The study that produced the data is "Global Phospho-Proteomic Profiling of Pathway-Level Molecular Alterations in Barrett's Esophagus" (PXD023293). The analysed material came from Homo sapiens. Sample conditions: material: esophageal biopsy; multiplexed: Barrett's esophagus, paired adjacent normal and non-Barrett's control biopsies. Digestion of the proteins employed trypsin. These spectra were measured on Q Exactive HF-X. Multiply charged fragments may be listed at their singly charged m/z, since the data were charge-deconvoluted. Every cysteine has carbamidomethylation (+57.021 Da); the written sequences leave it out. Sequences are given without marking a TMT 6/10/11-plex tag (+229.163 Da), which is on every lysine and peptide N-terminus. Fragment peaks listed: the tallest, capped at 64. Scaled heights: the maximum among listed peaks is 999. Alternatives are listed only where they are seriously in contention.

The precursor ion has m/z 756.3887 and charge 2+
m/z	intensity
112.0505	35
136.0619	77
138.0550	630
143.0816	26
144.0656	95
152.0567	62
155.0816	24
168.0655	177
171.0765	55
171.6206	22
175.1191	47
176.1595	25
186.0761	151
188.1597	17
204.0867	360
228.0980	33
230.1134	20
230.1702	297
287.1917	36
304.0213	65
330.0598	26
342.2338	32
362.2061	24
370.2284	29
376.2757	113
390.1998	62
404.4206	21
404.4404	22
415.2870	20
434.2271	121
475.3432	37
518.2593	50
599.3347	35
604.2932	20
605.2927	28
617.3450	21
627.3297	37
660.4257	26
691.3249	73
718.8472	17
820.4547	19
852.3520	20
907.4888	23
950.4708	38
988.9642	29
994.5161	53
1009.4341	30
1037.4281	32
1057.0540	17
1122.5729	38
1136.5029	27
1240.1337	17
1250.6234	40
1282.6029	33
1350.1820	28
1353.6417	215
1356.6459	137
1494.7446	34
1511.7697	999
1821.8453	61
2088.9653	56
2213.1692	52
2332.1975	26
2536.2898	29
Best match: CQSSCGQVK
Probability correct: 90%
Mods: only the fixed ones | Monoisotopic mass: 1510.7638 Da | Precursor error: -0.6 ppm | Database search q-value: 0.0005 | Source protein: Neurogenic locus notch homolog protein 2 (NOTCH2, Q04721) | Position in protein: 1342-1350 | Order not shown by the fragments: G6-Q7
Peak identities: [(1511.7697, "precursor"), (230.1702, "intact tag"), (376.2757, "y1"), (390.1998, "b1"), (994.5161, "y7"), (518.2593, "b2"), (1122.5729, "y8"), (475.3432, "y2"), (1037.4281, "b7"), (1009.4341, "a7"), (605.2927, "b3"), (1136.5029, "b8"), (660.4257, "y4"), (362.2061, "a1"), (907.4888, "y6"), (852.3520, "b5"), (820.4547, "y5")]